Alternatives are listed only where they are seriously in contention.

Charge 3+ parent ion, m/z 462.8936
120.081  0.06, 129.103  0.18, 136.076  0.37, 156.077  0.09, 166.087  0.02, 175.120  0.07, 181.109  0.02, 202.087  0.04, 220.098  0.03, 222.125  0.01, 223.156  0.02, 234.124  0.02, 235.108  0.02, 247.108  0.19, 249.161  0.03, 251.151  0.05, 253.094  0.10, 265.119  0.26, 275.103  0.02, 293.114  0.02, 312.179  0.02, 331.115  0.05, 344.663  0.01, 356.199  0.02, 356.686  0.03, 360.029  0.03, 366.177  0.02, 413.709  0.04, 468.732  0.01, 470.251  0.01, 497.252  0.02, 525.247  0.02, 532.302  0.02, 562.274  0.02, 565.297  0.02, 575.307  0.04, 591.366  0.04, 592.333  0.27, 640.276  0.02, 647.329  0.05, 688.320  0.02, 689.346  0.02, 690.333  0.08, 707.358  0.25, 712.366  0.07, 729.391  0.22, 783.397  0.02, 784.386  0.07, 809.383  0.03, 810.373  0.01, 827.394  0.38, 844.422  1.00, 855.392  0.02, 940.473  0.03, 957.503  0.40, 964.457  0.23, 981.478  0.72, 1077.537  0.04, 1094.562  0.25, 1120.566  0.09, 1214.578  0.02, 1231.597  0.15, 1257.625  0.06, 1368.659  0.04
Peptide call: EYIHDFNRRH
Confidence: near certain
Theoretical neutral mass: 1385.6589 Da
Error: +0.1 ppm
Intensity explained: 65%
Backbone bonds with an ion: 7 of 9
Order not shown by the fragments: F6-R8
Assigned peaks:
120.081  0.06 immonium F, 129.103  0.18 n/a, 136.076  0.37 immonium Y, 156.077  0.09 y1+, 166.087  0.02 n/a, 175.120  0.07 n/a, 181.109  0.02 n/a, 202.087  0.04 n/a, 220.098  0.03 n/a, 222.125  0.01 n/a, 223.156  0.02 internal IH-CO, 234.124  0.02 n/a, 235.108  0.02 n/a, 247.108  0.19 n/a, 249.161  0.03 n/a, 251.151  0.05 internal IH, 253.094  0.10 internal HD, 265.119  0.26 a2+, 275.103  0.02 b2-H2O+, 293.114  0.02 b2+, 312.179  0.02 y2+, 331.115  0.05 n/a, 344.663  0.01 n/a, 356.199  0.02 n/a, 356.686  0.03 y5-NH3++, 360.029  0.03 n/a, 366.177  0.02 internal IHD, 413.709  0.04 y6-H2O++, 468.732  0.01 n/a, 470.251  0.01 n/a, 497.252  0.02 n/a, 525.247  0.02 b4-H2O+, 532.302  0.02 n/a, 562.274  0.02 n/a, 565.297  0.02 y4-NH3+, 575.307  0.04 n/a, 591.366  0.04 n/a, 592.333  0.27 n/a, 640.276  0.02 b5-H2O+, 647.329  0.05 n/a, 688.320  0.02 n/a, 689.346  0.02 n/a, 690.333  0.08 n/a, 707.358  0.25 n/a, 712.366  0.07 y5-NH3+, 729.391  0.22 y5+, 783.397  0.02 n/a, 784.386  0.07 n/a, 809.383  0.03 n/a, 810.373  0.01 n/a, 827.394  0.38 y6-NH3+, 844.422  1.00 y6+, 855.392  0.02 n/a, 940.473  0.03 n/a, 957.503  0.40 n/a, 964.457  0.23 y7-NH3+, 981.478  0.72 y7+, 1077.537  0.04 y8-NH3+, 1094.562  0.25 y8+, 1120.566  0.09 n/a, 1214.578  0.02 b9-NH3+, 1231.597  0.15 b9+, 1257.625  0.06 y9+, 1368.659  0.04 n/a

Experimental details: Organism of origin: Homo sapiens. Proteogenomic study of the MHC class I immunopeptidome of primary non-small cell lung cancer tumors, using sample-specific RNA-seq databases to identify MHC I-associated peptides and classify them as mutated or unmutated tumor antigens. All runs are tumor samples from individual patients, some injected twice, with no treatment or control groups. Recorded for this sample: material: lung tumor tissue; clinical group: non-small cell lung carcinoma; extract: MHC class I immunoprecipitation (W6/32), eluted peptides. Undigested sample; no protease applied. Source instrument: orbitrap.